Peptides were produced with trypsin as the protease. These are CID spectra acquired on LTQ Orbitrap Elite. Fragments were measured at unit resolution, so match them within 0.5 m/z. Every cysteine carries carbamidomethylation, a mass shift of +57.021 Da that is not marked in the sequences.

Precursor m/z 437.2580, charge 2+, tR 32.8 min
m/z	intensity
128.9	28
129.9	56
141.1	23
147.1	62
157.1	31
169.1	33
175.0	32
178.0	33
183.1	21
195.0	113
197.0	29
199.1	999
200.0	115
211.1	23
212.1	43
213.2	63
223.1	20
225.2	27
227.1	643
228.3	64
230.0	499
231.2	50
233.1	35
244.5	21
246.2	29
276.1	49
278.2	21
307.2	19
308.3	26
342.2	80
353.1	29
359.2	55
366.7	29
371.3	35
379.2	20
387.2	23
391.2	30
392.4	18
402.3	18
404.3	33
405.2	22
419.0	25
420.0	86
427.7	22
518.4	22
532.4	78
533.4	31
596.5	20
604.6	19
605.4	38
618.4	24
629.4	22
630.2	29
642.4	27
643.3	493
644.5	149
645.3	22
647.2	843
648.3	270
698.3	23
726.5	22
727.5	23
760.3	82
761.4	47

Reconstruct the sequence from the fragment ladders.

With a charge of 2+, the precursor at m/z 437.2580 amounts to 872.501 Da as a neutral molecule.

y ladder, starting at 19.018 for water plus a proton, read from the C-terminus:
y1 147.1: +128.1 = K/Q
y2 246.2: +99.1 = V
y4 404.3: +158.1 = a gap that could be A + S, or G + T
y5 532.4: +128.1 = K/Q
y6 647.2: +114.8 = D
y7 760.3: +113.1 = L/I
MH+ exceeds the last y ion by 113.2, corresponding to L/I

b series, reading in from the N-terminus, initial value a proton (1.007):
b2 227.1: +226.1 = a gap that could be E + P, or L/I + L/I
b3 342.2: +115.1 = D
b? 727.5: +385.3 = a gap that this step does not resolve
Last b ion to whole peptide (MH+, less water): 128.0 = K/Q

Together the steps give LLD(K/Q)[158.1 Da]V(K/Q), with each open stretch written as its mass. L stands for leucine or isoleucine, which have the same mass.

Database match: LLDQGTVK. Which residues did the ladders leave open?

158.1: GT, 158.069 by calculation
Whole peptide: calculated 872.497 Da, measured 872.501.

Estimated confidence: high
Peak assignments: 147.1 y1; 246.2 y2; 404.3 y4; 532.4 y5; 647.2 y6; 760.3 y7; 227.1 b2; 342.2 b3; 727.5 b7; 199.1 a2; 533.4 y5 13C; 648.3 y6 13C; 761.4 y7 13C